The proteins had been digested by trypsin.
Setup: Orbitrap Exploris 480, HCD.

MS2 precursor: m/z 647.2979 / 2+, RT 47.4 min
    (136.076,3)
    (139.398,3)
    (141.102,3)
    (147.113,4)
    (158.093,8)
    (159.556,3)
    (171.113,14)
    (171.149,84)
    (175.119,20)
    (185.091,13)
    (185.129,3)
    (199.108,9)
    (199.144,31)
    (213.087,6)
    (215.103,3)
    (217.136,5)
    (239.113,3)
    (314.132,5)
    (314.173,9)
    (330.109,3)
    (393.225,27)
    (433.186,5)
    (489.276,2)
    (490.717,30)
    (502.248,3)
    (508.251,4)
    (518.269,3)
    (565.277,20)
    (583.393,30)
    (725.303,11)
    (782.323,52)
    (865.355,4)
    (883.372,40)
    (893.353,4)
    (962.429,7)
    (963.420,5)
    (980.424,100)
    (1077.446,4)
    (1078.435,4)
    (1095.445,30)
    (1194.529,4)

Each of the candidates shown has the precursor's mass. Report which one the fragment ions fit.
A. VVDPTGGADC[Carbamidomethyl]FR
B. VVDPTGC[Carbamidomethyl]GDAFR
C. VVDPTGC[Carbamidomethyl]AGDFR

The answer is VVDPTGC[Carbamidomethyl]GDAFR, option B. Matching the b and y ions to the spectrum gives 10 for A, 13 for B and 11 for C.

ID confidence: firm, 99%
Ion assignments:
- 158.093: y1-NH3
- 171.113: int. PT-CO
- 171.149: a2
- 175.119: y1
- 185.091: int. DP-CO
- 199.108: int. PT
- 199.144: b2
- 213.087: int. DP
- 215.103: int. VD
- 314.132: int. DPT
- 314.173: b3
- 393.225: y3
- 433.186: y8-H2O^2
- 490.717: y9^2
- 508.251: y4
- 565.277: y5
- 725.303: y6
- 782.323: y7
- 865.355: y8-H2O
- 883.372: y8
- 980.424: y9
- 1077.446: y10-H2O
- 1078.435: y10-NH3
- 1095.445: y10
- 1194.529: y11